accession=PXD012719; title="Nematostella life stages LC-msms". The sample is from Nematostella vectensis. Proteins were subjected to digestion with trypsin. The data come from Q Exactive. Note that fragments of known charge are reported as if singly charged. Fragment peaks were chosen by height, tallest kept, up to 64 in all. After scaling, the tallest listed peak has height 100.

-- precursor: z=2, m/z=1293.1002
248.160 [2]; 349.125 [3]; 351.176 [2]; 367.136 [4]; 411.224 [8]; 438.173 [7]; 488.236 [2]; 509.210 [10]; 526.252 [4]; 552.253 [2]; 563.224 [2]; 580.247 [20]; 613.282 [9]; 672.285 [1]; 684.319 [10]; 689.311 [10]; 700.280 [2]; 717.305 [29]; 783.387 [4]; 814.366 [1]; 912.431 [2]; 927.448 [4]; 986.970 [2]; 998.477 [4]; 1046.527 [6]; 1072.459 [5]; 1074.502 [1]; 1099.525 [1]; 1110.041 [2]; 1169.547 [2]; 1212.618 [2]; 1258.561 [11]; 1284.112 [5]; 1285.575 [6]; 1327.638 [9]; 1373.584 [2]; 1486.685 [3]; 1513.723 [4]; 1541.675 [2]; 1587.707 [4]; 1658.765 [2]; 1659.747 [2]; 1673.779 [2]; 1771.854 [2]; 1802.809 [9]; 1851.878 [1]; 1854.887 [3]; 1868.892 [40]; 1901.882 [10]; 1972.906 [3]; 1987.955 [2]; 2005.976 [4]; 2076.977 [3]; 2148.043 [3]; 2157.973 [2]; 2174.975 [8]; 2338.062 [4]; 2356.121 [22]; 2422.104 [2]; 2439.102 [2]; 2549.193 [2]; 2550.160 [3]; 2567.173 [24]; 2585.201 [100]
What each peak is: 248.160 [y2], 411.224 [y3], 526.252 [y4], 613.282 [y5], 684.319 [y6], 783.387 [y7], 912.431 [y8], 1072.459 [y9], 1258.561 [y11], 1373.584 [y12], 1486.685 [y13], 1587.707 [y14], 1658.765 [y15], 1771.854 [y16], 1868.892 [y17], 2005.976 [y18], 2076.977 [y19], 2148.043 [y20], 1074.502 [y20(2+)], 1110.041 [y21(2+)], 2356.121 [y22], 367.136 [b3], 438.173 [b4], 509.210 [b5], 580.247 [b6], 717.305 [b7], 814.366 [b8], 927.448 [b9], 998.477 [b10], 1099.525 [b11], 1212.618 [b12], 1327.638 [b13], 1513.723 [b15], 1673.779 [b16], 1802.809 [b17], 1901.882 [b18], 1972.906 [b19], 986.970 [b19(2+)], 2174.975 [b21], 2338.062 [b22], 2439.102 [b23], 1851.878 [y17-NH3], 1987.955 [y18-H2O], 349.125 [b3-H2O], 563.224 [b6-NH3], 700.280 [b7-NH3], 2157.973 [b21-NH3], 552.253 [a6], 689.311 [a7], 1284.112 [precursor-H2O(2+)], 2585.201 [precursor], 351.176 [HAAA internal]
Peptide call: NDHAAAHPLATLDSVC(+57.02)EVASDYTK
ID confidence: high, 99%
Lower-ranked matches: none
Formula: C109H169N31O40S | Calculated mass: 2584.1864 Da | Matched intensity: 88% | Bonds covered: 21 of 23 | Protein match: Spectrin beta chain (NEMVEDRAFT_v1g165235, A7S1C0) | Taxon: Nematostella vectensis | Measured neutral mass: 2584.186 Da | Stretches of unproven order: N1-D2, S14-V15